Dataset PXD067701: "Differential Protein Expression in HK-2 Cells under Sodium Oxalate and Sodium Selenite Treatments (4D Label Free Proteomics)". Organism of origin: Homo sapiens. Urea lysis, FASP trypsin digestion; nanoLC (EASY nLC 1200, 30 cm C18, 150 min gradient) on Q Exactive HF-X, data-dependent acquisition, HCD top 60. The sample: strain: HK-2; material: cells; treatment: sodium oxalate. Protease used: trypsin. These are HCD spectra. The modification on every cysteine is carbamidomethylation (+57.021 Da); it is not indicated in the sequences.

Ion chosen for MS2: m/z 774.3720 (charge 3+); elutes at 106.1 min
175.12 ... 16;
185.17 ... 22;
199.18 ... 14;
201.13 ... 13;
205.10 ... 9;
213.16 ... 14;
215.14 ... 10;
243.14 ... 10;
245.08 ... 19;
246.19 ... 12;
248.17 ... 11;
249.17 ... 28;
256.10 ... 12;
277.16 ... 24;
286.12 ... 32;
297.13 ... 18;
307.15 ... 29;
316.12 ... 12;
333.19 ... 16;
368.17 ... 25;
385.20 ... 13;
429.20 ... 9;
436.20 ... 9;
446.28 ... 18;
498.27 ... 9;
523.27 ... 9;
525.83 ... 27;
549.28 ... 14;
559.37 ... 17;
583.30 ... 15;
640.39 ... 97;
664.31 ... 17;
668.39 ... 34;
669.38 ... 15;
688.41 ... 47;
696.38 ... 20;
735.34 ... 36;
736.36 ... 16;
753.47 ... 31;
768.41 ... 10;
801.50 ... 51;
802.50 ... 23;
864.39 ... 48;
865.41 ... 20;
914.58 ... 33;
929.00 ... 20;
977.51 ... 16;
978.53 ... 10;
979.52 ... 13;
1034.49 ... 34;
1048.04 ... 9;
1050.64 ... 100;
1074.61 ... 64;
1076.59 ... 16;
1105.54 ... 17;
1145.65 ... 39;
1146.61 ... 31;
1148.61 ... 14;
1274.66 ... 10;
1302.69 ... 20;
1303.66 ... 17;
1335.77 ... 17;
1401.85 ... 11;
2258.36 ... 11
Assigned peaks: y2 (307.15); y3 (436.20); y4 (549.28); y5 (664.31); y6 (735.34); y7 (864.39); y9 (1034.49); y10 (1105.54); b2 (277.16); a2 (249.17)
Peptide: LYVTYFGGDEAAGLEADLECK (prob. 0.90)
Molecular formula: C103H153N23O36S; Monoisotopic mass: 2320.0569 Da; Bonds covered: 9 of 20; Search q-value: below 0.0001; Measured neutral mass: 2320.094 Da